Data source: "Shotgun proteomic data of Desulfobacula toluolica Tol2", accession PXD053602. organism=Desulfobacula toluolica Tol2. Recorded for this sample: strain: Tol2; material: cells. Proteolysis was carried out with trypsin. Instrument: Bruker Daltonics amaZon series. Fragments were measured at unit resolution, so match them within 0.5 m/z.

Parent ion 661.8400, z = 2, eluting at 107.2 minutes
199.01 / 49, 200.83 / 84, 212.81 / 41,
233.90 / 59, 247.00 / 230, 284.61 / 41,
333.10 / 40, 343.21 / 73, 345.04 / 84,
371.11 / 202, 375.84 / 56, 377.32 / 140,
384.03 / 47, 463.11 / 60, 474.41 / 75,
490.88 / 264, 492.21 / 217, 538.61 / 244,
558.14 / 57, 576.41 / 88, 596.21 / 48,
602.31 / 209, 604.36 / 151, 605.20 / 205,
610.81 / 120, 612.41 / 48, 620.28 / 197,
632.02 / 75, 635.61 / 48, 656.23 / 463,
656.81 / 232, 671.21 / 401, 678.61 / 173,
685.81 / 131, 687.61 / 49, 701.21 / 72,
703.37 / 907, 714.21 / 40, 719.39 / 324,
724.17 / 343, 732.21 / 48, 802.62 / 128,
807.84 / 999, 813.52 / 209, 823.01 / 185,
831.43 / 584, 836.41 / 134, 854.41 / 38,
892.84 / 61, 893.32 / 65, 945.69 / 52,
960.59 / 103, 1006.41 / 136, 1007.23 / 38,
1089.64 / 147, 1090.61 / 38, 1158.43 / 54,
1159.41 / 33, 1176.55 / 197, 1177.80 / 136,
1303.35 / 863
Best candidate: VFMILVQEESK [near certain, 99%]
Elemental formula: C60H99N13O18S
Error: -22.5 ppm
Intensity explained: 37%
Backbone bonds with an ion: 8 of 10
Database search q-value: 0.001
From protein: Rbr4: rubrerythrin (rbr4, K0N7E9)
Protein positions: 125-135
Organism: Desulfobacula toluolica
Residues whose order the peaks leave open: M3-L5
Peaks accounted for: 492.21 -> y4, 620.28 -> y5, 719.39 -> y6, 538.61 -> y9²⁺, 612.41 -> y10²⁺, 247.00 -> b2, 604.36 -> b5, 703.37 -> b6, 831.43 -> b7, 960.59 -> b8, 1089.64 -> b9, 1176.55 -> b10, 602.31 -> y5-H2O, 813.52 -> b7-H2O, 1158.43 -> b10-H2O, 463.11 -> a4, 1090.61 -> b9 iso1, 1159.41 -> b10-H2O iso1